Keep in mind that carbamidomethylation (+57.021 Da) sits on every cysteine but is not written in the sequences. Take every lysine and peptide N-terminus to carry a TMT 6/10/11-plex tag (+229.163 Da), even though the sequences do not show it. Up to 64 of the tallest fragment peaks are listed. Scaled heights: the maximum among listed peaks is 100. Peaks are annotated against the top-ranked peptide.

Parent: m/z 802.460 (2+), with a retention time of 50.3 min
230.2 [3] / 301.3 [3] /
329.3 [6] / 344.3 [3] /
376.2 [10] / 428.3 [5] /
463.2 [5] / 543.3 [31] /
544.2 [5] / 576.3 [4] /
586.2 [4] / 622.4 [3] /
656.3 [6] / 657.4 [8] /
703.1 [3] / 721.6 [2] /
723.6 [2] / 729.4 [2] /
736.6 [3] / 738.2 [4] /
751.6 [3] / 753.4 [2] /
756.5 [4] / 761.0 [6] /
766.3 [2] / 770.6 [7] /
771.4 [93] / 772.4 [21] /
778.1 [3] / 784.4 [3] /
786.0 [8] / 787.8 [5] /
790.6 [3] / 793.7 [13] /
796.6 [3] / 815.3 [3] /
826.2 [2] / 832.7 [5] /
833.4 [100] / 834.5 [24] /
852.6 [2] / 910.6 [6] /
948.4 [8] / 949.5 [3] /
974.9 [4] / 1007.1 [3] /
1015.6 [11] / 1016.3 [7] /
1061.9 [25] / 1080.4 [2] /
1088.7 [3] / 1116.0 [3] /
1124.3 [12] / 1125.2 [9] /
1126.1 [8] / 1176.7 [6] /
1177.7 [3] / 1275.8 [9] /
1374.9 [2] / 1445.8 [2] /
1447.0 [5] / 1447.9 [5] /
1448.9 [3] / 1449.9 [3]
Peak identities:
301.3 a1
329.3 b1
376.2 y1
428.3 b2
463.2 y2
543.3 b3
544.2 b3 M+1
576.3 y3
656.3 b4
753.4 b5-H2O
771.4 b5
772.4 b5 M+1
793.7 prec-H2O²⁺
833.4 y5
834.5 y5 M+1
948.4 y6
949.5 y6 M+1
1176.7 y8
1177.7 y8 M+1
1275.8 y9
Top candidate: VVDLDPCLSK [near certain, 99%]
Molecular formula: C65[13C]8H124N14[15N]2O21S | Matched intensity: 63% | Bond coverage: 8 of 9 | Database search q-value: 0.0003 | Species: Homo sapiens | Precursor neutral mass: 1602.905 Da

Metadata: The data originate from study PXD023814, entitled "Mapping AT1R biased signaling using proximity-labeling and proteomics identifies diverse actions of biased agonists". The sample under study is from Homo sapiens. Sample conditions: material: cells (streptavidin-enriched proximity-labeled proteins); genotype: doxycycline-inducible AT1R-APEX overexpression; extract: biotin-streptavidin enrichment; method: TMT multiplexed labeling, Orbitrap. Proteolysis was carried out with trypsin. Fragmentation = CID. Fragment masses are of low resolution, good to about 0.5 m/z.